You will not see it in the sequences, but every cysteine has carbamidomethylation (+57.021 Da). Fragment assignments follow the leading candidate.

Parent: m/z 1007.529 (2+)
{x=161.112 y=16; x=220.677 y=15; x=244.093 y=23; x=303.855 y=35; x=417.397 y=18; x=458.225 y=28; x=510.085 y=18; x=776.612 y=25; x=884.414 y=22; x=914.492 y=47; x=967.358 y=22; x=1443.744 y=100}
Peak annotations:
- y9, 914.492
- y14, 1443.744
- b4, 458.225
- int. QD, 244.093
Call: TIQDLPGDFLPAQGVDLSK (weak)
Observed mass: 2013.043 Da

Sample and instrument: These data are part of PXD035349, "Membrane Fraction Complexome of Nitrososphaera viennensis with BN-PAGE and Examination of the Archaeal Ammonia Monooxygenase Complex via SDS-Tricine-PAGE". Organism: Nitrososphaera viennensis EN76. Sample conditions: strain: EN76; material: membrane fraction; medium: freshwater medium with ammonium chloride and pyruvate; setting: continuous bioreactor culture; extract: n-dodecyl-beta-D-maltoside solubilised membrane proteins, gel bands. Proteolytic enzyme: trypsin. Which instrument? Q Exactive HF. Fragment m/z values are singly charged equivalents where a charge could be assigned, and as recorded otherwise.